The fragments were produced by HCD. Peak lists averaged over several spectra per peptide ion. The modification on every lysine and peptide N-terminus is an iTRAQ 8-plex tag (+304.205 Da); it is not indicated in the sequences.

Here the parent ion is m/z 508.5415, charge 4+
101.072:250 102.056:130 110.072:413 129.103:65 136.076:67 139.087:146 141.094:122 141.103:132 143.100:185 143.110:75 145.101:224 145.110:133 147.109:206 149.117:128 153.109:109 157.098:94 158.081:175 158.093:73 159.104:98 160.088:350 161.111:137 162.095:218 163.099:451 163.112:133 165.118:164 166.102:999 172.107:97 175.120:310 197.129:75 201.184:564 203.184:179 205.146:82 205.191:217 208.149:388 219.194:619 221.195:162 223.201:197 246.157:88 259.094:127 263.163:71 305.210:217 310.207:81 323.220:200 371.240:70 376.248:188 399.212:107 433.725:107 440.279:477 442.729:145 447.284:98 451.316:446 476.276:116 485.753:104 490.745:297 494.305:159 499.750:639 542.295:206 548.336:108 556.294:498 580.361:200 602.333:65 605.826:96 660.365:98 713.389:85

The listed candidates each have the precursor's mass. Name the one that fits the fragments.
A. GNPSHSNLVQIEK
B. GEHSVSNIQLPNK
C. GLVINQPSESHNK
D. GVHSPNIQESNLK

A (GNPSHSNLVQIEK). Count of matched b and y ions: 9 for A, 1 for B, 1 for C and 1 for D.

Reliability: very strong, 99%
Fragment matches:
y1	451.32
y2	580.36
b2	476.28
b4	660.37
b5^2	399.21
b6^2	442.73
b7^2	499.75
b8^2	556.29
b9^2	605.83
b6-18^2	433.73
b7-18^2	490.75
Q immonium	101.07
E immonium	102.06
H immonium	110.07
whole tag	305.21